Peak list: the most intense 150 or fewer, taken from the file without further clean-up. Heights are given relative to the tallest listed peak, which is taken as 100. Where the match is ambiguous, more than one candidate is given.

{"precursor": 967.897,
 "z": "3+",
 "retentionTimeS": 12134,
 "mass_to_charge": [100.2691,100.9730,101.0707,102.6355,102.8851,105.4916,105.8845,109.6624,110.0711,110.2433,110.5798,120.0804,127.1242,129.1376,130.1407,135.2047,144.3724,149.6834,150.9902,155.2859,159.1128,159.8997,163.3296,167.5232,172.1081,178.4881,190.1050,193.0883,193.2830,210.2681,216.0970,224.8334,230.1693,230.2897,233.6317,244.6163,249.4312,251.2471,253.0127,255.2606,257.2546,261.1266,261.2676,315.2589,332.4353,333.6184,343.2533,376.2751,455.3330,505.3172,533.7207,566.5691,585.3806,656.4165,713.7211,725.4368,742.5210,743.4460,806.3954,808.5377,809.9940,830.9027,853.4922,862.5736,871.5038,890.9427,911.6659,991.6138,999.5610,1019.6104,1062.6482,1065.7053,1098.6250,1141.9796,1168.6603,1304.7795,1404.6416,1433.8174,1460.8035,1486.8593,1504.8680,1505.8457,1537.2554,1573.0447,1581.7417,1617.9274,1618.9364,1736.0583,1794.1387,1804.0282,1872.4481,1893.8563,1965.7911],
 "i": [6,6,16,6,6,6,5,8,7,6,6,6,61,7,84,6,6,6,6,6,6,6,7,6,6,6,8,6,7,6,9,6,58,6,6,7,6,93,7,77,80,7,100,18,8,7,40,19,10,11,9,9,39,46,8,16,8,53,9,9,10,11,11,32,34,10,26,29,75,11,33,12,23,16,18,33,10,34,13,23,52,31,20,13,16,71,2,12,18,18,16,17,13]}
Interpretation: [+229.1629]-LIEASQQVSVLAEELAEK[+229.1629]EK[+229.1629] - 99%
Elemental formula: C120[13C]12H224N27[15N]3O41
Calculated monoisotopic mass: 2900.6679 Da
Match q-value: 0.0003
Species: Mytilus galloprovincialis
Measured neutral mass: 2900.669 Da
Identified fragments: 101.0707 [immonium Q] | 127.1242 [reporter ion] | 129.1376 [reporter ion] | 130.1407 [reporter ion] | 216.0970 [int SQ] | 230.1693 [tag ion] | 315.2589 [a1+] | 343.2533 [b1+] | 376.2751 [y1+] | 505.3172 [y2+] | 585.3806 [b3+] | 656.4165 [b4+] | 725.4368 [b5-H2O+] | 743.4460 [b5+] | 853.4922 [b6-H2O+] | 862.5736 [y3+] | 871.5038 [b6+] | 991.6138 [y4+] | 999.5610 [b7+] | 1062.6482 [y5+] | 1098.6250 [b8+] | 1304.7795 [y7+] | 1433.8174 [y8+] | 1486.8593 [y9-H2O+] | 1504.8680 [y9+] | 1617.9274 [y10+] | 1618.9364 [y10+ iso1] | 1804.0282 [y12+]

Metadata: The sample under study is from Mytilus galloprovincialis. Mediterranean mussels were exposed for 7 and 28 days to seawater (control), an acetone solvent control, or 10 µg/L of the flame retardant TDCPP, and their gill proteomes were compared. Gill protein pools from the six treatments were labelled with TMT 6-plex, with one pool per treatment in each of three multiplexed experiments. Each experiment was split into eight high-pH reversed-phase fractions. The sample: run type: fraction series; material: gills; mixed conditions: control, solvent control (acetone) and TDCPP 10 µg/L at 7 and 28 days; extract: high pH reversed-phase peptide fraction; fraction: fraction 5. The proteins were cleaved with trypsin. Instrument for these spectra: LTQ Orbitrap Elite.